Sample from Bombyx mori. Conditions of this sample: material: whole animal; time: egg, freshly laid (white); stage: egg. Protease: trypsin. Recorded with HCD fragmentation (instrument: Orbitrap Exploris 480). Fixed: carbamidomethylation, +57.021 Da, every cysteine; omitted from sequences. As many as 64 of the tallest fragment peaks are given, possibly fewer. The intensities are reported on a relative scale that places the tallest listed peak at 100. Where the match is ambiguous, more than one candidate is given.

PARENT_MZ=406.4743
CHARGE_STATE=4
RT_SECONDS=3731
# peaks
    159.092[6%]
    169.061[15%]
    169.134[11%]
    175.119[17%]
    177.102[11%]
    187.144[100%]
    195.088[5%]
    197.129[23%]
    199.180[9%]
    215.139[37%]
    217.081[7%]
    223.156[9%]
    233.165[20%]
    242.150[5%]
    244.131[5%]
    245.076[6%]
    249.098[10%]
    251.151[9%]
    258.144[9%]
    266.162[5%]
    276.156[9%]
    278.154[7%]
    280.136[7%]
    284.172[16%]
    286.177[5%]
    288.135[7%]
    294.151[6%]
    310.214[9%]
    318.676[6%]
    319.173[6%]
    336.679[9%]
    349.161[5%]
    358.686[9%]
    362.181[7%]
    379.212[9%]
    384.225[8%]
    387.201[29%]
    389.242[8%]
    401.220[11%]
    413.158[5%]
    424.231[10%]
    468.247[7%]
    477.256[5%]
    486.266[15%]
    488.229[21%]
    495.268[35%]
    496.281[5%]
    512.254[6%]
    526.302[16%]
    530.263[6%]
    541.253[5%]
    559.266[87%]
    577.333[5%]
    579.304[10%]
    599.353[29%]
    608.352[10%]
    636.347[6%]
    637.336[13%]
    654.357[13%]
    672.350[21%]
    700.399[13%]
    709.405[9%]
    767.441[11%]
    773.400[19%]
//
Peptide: LKDEEQLLQHIEK
Conf.: highly likely
Modifications: none
Monoisotopic mass: 1621.8675 Da
Precursor mass error: +0.3 ppm
Matched intensity: 13%
Bonds covered: 5 of 12
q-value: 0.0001
Neutral mass: 1621.868 Da
Fragment annotation:
258.144	y2-H2O
276.156	y2
318.676	y5-H2O^2+
319.173	y5-NH3^2+
384.225	y6^2+
389.242	y3
468.247	b4-H2O
496.281	y8-NH3^2+
526.302	y4
636.347	y5-H2O
637.336	y5-NH3
654.357	y5
767.441	y6
Looks chimeric with: EGFITIAGM[+15.9949]HK [z=3] - y2 284.172, y4 488.229, y5 559.266, y6 672.350, y7 773.400